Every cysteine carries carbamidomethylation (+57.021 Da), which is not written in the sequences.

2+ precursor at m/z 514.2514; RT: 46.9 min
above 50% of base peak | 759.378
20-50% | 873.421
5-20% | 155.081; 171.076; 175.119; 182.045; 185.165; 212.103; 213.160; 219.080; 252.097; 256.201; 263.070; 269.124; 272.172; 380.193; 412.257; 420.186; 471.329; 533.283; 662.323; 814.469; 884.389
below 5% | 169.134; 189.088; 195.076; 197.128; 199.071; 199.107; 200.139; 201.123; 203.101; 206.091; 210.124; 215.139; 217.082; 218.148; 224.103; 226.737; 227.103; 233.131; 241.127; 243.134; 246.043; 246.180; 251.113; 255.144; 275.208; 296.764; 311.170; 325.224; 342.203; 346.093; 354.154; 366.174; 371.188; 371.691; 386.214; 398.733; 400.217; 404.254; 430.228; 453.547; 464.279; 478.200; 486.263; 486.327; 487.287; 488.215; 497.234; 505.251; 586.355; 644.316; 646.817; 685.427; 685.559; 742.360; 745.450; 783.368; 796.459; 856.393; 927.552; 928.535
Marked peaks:
m/z 155.081: b2
m/z 175.119: y1
m/z 199.107: int(PE-CO)
m/z 212.103: int(PN)
m/z 227.103: int(PE)
m/z 241.127: a3
m/z 251.113: b3-H2O
m/z 252.097: b3-NH3
m/z 255.144: y2-NH3
m/z 269.124: b3
m/z 272.172: y2
m/z 366.174: b4
m/z 371.188: y6-H2O^2+
m/z 380.193: y6^2+
m/z 386.214: y3
m/z 488.215: int(NPEF)
m/z 505.251: p-H2O^2+
m/z 533.283: y4
m/z 644.316: y5-H2O
m/z 662.323: y5
m/z 759.378: y6
m/z 856.393: y7-NH3
m/z 873.421: y7
Peptide call: GPNPEFNPR, probability 0.99
Modifications: none
Molecular formula: C45H66N14O14
Share of listed intensity explained: 56%
Observed mass: 1026.488 Da
Peptide ends: one end was not made by the enzyme
Residues whose order the peaks leave open: G1-P2

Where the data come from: The sample analysed here came from Aquifex aeolicus. Experimental condition: strain: VF5; material: cells; medium: SME mineral medium with thiosulfate under H2/CO2; time: late exponential phase; extract: total protein extract (5% SDS), S-Trap digestion. The protease here was trypsin. Peptides were fragmented with HCD and the spectra were recorded on Q Exactive.